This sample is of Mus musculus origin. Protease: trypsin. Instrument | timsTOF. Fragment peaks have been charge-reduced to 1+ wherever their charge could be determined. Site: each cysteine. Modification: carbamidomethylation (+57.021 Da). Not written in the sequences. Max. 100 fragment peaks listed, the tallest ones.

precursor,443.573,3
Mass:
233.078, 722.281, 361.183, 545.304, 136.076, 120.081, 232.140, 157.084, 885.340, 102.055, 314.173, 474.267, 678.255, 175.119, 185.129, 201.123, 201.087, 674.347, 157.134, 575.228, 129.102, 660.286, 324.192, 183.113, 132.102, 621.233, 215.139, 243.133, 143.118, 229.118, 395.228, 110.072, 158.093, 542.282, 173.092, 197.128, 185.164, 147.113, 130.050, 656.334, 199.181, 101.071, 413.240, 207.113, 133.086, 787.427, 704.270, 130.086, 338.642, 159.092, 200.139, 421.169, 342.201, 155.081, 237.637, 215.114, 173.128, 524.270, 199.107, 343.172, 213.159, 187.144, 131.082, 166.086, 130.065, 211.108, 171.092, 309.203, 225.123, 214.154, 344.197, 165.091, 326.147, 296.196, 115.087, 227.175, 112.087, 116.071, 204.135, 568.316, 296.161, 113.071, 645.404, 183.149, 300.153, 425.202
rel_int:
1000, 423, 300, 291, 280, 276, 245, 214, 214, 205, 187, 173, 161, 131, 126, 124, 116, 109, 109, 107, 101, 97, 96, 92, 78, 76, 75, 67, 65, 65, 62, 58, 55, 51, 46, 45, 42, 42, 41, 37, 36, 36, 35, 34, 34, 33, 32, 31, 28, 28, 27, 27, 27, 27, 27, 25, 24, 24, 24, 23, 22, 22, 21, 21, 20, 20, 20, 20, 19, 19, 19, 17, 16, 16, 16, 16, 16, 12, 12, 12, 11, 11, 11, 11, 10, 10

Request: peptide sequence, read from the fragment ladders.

Neutral precursor mass: 1327.697 Da, from m/z 443.573 at charge 3+.

Reading the y ions from the C-terminus, with water plus a proton (19.018) as the start:
y1 175.119: +156.101 = R
y2 232.140: +57.021 = G
y3 361.183: +129.043 = E
y4 474.267: +113.084 = L/I
y5 545.304: +71.037 = A
y6 674.347: +129.043 = E
y7 787.427: +113.080 = L/I
Whole peptide (MH+) minus the last y ion: 541.28 = a gap that this step does not resolve

b series, N-terminal residue first, counted from a proton (1.007):
b2 229.118: +228.111 = perhaps D + L/I, or E + V, or M + P (order unknown)
b3 342.201: +113.083 = L/I
b4 413.240: +71.039 = A
b5 542.282: +129.042 = E

These steps get as far as [228.111 Da]LAELEALEGR, leaving the gaps open. I and L are not distinguished.

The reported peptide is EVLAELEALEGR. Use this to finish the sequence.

- EV: calculated 228.111, observed 228.111
The peptide's calculated mass is 1327.698 Da.

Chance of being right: 0.99
Matched peaks:
a1	102.055
immonium R-NH3	112.087
y1-NH3	158.093
y1	175.119
a2	201.123
b2-H2O	211.108
y2-NH3	215.114
b2	229.118
y2	232.140
y4++	237.637
internal-LAE-H2O	296.161
internal-LEG	300.153
internal-LAE	314.173
b3-H2O	324.192
b3	342.201
y3-H2O	343.172
y3	361.183
b4-H2O	395.228
b4	413.240
y4	474.267
b5-H2O	524.270
b5	542.282
y5	545.304
y6-H2O	656.334
y6	674.347
y7	787.427